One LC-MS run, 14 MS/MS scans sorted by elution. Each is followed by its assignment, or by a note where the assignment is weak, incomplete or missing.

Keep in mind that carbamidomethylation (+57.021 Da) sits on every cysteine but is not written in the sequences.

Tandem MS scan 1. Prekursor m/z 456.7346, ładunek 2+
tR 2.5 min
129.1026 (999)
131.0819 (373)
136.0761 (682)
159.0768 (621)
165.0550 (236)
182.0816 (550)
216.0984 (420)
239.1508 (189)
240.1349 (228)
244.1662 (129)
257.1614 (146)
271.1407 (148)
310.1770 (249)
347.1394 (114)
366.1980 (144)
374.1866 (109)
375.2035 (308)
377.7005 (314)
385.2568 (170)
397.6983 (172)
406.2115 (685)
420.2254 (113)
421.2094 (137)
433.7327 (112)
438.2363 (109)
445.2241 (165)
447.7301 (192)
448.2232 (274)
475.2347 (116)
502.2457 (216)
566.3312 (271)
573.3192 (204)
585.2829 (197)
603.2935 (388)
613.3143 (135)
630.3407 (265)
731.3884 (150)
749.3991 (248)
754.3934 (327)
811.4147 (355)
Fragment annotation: 131.0819 a2 | 136.0761 imm Y | 159.0768 b2 | 182.0816 y1 | 216.0984 b3 | 257.1614 KQ internal | 310.1770 y2 | 347.1394 b4 | 366.1980 b7 2+ | 374.1866 GGMK internal | 377.7005 y6 2+ | 385.2568 KQK internal | 397.6983 y7-NH3 2+ | 406.2115 y7 2+ | 420.2254 y3-H2O | 421.2094 y3-NH3 | 438.2363 y3 | 445.2241 GMKQ internal | 447.7301 precursor-H2O 2+ | 448.2232 precursor-NH3 2+ | 475.2347 b5 | 566.3312 y4 | 585.2829 b6-H2O | 603.2935 b6 | 731.3884 b7 | 754.3934 y6 | 811.4147 y7
Candidate: TGGMKQKY
How sure: 0.99

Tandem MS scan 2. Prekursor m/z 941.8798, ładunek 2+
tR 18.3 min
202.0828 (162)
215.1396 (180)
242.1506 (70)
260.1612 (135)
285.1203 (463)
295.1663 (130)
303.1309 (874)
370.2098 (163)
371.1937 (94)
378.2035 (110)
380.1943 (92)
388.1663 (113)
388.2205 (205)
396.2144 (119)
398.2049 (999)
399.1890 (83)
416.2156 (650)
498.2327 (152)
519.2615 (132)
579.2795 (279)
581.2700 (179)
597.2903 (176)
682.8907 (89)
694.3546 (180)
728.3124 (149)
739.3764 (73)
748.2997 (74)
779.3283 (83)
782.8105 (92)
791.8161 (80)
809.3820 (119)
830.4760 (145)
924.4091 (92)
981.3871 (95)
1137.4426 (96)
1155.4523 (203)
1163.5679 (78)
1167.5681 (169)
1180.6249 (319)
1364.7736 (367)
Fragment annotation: 728.3124 y7 | 748.2997 b14-H2O 2+ | 779.3283 b6 | 791.8161 b15-H2O 2+ | 981.3871 b8 | 1137.4426 b10-H2O | 1155.4523 b10
Candidate: (pyro)-QRQHMDSDSSPSSSSTY
How sure: 0.60

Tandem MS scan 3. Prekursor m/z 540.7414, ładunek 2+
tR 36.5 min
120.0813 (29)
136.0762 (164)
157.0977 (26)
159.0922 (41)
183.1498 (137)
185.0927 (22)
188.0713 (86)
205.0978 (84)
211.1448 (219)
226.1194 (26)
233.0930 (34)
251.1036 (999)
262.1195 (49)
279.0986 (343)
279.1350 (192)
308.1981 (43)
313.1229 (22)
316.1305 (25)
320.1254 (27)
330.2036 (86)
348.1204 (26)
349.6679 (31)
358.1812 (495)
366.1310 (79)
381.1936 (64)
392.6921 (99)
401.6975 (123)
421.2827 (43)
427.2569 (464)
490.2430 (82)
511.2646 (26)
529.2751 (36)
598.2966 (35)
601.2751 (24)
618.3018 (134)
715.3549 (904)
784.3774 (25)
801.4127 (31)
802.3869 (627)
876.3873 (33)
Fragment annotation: 136.0762 imm Y | 157.0977 SP-CO internal | 159.0922 imm W | 185.0927 SP internal | 205.0978 y1 | 226.1194 PQ internal | 251.1036 a2 | 279.0986 b2 | 316.1305 y2-H2O | 348.1204 b3-H2O | 349.6679 y5-NH3 2+ | 358.1812 y5 2+ | 366.1310 b3 | 392.6921 y6-H2O 2+ | 401.6975 y6 2+ | 490.2430 y3 | 511.2646 PQRE internal | 601.2751 y4-NH3 | 618.3018 y4 | 715.3549 y5 | 784.3774 y6-H2O | 802.3869 y6 | 876.3873 b7
Candidate: DYSPQREW
How sure: 0.99

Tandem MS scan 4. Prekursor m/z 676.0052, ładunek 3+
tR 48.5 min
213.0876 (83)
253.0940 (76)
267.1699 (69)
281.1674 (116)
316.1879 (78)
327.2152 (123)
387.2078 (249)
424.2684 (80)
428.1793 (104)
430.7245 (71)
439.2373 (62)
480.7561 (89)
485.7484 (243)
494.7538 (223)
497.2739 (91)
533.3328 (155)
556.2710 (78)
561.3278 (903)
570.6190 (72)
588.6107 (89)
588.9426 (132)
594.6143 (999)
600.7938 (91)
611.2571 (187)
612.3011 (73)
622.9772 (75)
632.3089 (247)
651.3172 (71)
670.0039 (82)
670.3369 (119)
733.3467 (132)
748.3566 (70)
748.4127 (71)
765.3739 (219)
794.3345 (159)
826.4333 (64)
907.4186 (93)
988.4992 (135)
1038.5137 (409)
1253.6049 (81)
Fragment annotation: 213.0876 PD internal | 253.0940 DH internal | 281.1674 b5 2+ | 327.2152 b3 | 387.2078 b7 2+ | 424.2684 b4 | 428.1793 PDSQ internal | 430.7245 b8 2+ | 485.7484 b9-H2O 2+ | 494.7538 b9 2+ | 497.2739 y4 | 533.3328 a5 | 561.3278 b5 | 600.7938 b11 2+ | 612.3011 y5 | 651.3172 b12 2+ | 670.0039 precursor-H2O 3+ | 670.3369 precursor-NH3 3+ | 733.3467 y13 2+ | 765.3739 b14 2+ | 826.4333 y7 | 988.4992 b9 | 1038.5137 y9 | 1253.6049 y11
Candidate: RAVPHPDSQPDTIDHDLL
How sure: 0.99

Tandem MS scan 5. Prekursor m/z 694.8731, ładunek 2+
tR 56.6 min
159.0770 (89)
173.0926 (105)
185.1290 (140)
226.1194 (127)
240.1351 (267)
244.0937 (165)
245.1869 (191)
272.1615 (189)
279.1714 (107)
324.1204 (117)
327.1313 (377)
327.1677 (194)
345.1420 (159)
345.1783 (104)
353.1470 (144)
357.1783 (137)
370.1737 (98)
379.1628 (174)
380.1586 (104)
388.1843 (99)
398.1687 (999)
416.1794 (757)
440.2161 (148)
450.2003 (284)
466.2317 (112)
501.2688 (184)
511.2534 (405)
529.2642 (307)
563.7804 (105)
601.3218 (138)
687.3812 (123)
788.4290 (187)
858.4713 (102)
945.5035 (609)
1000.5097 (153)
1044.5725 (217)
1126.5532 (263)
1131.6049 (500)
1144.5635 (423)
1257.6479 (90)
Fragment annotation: 159.0770 b2 | 240.1351 b3-H2O | 245.1869 y2 | 327.1677 b4-H2O | 345.1783 b4 | 529.2642 b11 2+ | 563.7804 b12-H2O 2+ | 601.3218 y6 | 687.3812 b7 | 788.4290 b8 | 858.4713 y8 | 945.5035 y9 | 1000.5097 b10 | 1044.5725 y10 | 1126.5532 b12-H2O | 1131.6049 y11 | 1144.5635 b12 | 1257.6479 b13
Candidate: ASVSVSRTPDGSLL
How sure: 0.99

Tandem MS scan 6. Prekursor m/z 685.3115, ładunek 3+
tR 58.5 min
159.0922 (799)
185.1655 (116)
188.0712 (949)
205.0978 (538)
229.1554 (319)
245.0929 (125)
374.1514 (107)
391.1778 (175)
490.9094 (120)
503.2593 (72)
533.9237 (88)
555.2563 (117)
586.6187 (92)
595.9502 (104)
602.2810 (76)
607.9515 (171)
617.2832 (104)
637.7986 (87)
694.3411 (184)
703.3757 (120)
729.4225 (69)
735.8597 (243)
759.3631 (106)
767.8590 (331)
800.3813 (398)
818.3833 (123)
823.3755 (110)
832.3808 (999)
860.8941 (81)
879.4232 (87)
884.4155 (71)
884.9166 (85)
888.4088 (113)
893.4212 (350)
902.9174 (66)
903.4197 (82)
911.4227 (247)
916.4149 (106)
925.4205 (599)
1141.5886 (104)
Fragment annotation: 159.0922 imm W | 205.0978 y1 | 391.1778 y2 | 637.7986 b10 2+ | 694.3411 b11 2+ | 759.3631 b6 | 767.8590 b12 2+ | 823.3755 b13-H2O 2+ | 832.3808 b13 2+ | 888.4088 b7 | 916.4149 b14-H2O 2+ | 925.4205 b14 2+
Candidate: SERKEEEKEELM(ox)EWW
How sure: 0.99

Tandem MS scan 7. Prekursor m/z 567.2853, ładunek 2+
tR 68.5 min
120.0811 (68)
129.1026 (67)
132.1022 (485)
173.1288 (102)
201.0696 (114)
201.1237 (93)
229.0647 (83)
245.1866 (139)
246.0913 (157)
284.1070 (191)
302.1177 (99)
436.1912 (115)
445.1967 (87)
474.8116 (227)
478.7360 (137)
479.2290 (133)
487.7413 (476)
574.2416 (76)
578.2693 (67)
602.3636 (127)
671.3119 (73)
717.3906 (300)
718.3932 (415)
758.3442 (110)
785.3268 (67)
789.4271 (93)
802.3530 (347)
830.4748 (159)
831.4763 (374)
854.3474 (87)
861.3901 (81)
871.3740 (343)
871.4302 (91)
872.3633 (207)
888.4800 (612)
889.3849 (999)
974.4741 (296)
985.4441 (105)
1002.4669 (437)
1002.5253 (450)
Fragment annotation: 132.1022 y1 | 173.1288 SL-CO internal | 201.1237 SL internal | 229.0647 b2-NH3 | 245.1866 y2 | 246.0913 b2 | 436.1912 b8-H2O 2+ | 445.1967 b8 2+ | 574.2416 b5 | 785.3268 b7-NH3 | 802.3530 b7 | 861.3901 a8 | 871.3740 b8-H2O | 872.3633 b8-NH3 | 888.4800 y8 | 889.3849 b8 | 974.4741 a9 | 985.4441 b9-NH3 | 1002.4669 b9 | 1002.5253 y9
Candidate: MNGDRIDSLL
How sure: 0.99

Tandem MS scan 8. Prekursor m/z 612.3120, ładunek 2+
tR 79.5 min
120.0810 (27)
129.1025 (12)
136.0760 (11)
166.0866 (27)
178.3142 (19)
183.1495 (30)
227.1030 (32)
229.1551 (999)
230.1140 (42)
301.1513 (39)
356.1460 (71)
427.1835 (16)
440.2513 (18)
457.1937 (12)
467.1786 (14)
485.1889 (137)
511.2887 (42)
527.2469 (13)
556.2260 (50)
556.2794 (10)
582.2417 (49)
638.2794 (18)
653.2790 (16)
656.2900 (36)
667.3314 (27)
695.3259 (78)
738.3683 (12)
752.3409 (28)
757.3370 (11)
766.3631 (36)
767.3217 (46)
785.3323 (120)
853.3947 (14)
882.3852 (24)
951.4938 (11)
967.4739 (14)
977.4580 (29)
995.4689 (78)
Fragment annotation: 227.1030 PE internal | 229.1551 y2 | 230.1140 b2 | 301.1513 b3 | 356.1460 PEE internal | 427.1835 APEE internal | 485.1889 PEEE internal | 527.2469 b5 | 582.2417 PEEEP internal | 638.2794 b6-H2O | 656.2900 b6 | 695.3259 PEEEPI internal | 757.3370 a7 | 767.3217 b7-H2O | 785.3323 b7 | 882.3852 b8 | 967.4739 a9 | 977.4580 b9-H2O | 995.4689 b9
Candidate: TQAPEEEPIPL
How sure: 0.99

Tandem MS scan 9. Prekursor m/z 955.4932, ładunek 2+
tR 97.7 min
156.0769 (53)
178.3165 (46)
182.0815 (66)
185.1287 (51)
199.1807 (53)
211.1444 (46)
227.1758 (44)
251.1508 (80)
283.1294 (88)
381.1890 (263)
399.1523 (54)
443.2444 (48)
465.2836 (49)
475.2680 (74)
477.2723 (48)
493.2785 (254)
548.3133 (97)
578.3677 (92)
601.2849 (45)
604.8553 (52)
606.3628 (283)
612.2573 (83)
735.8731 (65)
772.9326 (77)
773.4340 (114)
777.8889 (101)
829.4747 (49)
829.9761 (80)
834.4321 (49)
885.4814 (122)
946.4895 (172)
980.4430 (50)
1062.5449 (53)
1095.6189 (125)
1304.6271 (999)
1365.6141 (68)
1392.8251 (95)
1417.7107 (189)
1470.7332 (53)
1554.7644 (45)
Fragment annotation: 199.1807 IL-CO internal | 211.1444 LP internal | 227.1758 IL internal | 251.1508 LH internal | 465.2836 a4 | 475.2680 b4-H2O | 493.2785 b4 | 578.3677 a5 | 606.3628 b5 | 777.8889 y13 2+ | 834.4321 y14 2+ | 946.4895 precursor-H2O 2+ | 980.4430 y8 | 1304.6271 y11 | 1554.7644 y13
Candidate: EILHLPNLTEEQRNGF
How sure: 0.90

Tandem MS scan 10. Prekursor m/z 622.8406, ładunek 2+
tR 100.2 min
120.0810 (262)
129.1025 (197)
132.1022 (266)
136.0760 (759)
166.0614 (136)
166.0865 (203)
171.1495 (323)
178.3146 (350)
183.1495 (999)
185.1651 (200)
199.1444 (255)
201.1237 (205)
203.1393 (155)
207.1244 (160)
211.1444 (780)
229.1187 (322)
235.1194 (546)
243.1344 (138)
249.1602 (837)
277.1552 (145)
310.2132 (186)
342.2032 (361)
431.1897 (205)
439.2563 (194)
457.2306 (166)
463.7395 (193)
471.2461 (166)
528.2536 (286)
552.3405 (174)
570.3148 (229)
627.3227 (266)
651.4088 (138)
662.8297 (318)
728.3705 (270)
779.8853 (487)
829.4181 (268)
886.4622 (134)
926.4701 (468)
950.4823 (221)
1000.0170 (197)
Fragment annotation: 132.1022 y1 | 171.1495 a2 | 199.1444 b2 | 203.1393 y2 | 457.2306 b4 | 570.3148 b5
Candidate: VVEELLGTSNAL
How sure: 0.90

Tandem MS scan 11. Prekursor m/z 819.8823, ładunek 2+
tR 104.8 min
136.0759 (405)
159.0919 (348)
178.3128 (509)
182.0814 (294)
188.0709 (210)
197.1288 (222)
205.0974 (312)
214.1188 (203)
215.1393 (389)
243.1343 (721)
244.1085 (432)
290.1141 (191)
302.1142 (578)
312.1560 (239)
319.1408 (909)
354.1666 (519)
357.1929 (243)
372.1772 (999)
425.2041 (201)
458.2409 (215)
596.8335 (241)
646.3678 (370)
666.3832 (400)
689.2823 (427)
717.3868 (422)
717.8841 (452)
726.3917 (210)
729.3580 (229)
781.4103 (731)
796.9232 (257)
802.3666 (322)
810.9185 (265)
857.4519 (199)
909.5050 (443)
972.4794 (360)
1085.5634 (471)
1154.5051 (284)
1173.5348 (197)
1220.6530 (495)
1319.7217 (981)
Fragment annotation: 136.0759 imm Y | 182.0814 y1 | 215.1393 a2 | 243.1343 b2 | 354.1666 b3-H2O | 372.1772 b3 | 689.2823 PDETM(ox)V internal | 1154.5051 y10 | 1173.5348 b10
Candidate: IEEIPDETM(ox)VIGNY
How sure: 0.90

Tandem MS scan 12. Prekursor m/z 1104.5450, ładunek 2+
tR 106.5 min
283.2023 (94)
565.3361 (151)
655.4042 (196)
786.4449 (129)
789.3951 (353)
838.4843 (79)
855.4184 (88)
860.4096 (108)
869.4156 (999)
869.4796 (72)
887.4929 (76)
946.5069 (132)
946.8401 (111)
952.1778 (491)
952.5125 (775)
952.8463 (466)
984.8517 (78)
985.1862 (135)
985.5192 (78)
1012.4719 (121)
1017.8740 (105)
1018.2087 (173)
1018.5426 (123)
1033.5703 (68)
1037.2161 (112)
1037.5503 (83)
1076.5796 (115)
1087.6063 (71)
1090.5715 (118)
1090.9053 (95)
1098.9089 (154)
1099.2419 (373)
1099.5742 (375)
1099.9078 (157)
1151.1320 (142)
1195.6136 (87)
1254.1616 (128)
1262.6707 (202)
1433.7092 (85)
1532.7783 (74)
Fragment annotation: 565.3361 y5 | 1076.5796 y9 | 1433.7092 y12 | 1532.7783 y13
Candidate: TTTTGDVVNENPEWVKVVGY
How sure: 0.60

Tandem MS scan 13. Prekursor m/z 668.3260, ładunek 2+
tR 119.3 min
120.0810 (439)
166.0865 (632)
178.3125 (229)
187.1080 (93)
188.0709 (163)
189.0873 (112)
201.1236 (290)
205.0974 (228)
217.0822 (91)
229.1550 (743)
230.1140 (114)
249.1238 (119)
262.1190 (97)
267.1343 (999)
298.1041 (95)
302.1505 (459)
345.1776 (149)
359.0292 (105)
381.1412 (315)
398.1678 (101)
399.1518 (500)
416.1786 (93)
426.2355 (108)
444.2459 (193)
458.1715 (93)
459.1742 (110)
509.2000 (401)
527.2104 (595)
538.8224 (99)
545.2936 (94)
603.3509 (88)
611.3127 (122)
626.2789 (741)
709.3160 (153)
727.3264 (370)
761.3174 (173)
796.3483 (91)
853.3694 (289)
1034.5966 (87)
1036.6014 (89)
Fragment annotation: 120.0810 imm F | 166.0865 y1 | 189.0873 TS internal | 201.1236 VT internal | 217.0822 DT internal | 230.1140 TQ internal | 249.1238 y2-H2O | 267.1343 y2 | 298.1041 b3 | 345.1776 VTSG internal | 381.1412 b4-H2O | 399.1518 b4 | 416.1786 ADTQ internal | 509.2000 b5-H2O | 527.2104 b5 | 626.2789 b6 | 709.3160 b7-H2O | 727.3264 b7 | 796.3483 b8-H2O | 853.3694 b9-H2O
Candidate: (pyro)-QADTQVTSGVVTF
How sure: 0.99

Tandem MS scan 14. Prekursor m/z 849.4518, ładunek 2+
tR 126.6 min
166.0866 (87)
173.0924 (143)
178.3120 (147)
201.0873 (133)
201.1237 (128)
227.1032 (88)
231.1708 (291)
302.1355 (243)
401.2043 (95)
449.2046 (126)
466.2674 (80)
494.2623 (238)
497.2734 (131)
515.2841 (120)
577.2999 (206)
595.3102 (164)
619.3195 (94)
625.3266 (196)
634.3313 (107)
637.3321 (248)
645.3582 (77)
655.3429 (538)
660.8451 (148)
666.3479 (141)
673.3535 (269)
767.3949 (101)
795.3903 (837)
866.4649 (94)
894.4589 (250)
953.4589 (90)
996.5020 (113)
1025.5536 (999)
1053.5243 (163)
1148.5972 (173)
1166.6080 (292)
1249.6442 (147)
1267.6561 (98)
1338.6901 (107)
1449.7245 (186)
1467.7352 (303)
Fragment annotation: 173.0924 TA internal | 201.0873 AE internal | 201.1237 SI internal | 227.1032 PE internal | 231.1708 y2 | 302.1355 TAE internal | 401.2043 EGIT internal | 494.2623 PPEGI internal | 497.2734 b6-H2O | 515.2841 b6 | 595.3102 PPEGIT internal | 645.3582 a8 | 655.3429 b8-H2O | 673.3535 b8 | 996.5020 b11 | 1025.5536 y10 | 1053.5243 b12 | 1148.5972 b13-H2O | 1166.6080 b13 | 1249.6442 b14-H2O | 1267.6561 b14 | 1338.6901 b15 | 1449.7245 b16-H2O | 1467.7352 b16
Candidate: GLGSSIGTPPEGITAEVL
How sure: 0.90

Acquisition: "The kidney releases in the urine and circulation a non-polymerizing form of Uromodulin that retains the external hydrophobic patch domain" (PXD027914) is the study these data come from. organism=Homo sapiens. Conditions of this sample: method: Orbitrap Fusion Lumos, chymotrypsin digest, EThcD. Digestion of the proteins employed chymotrypsin. These are HCD spectra.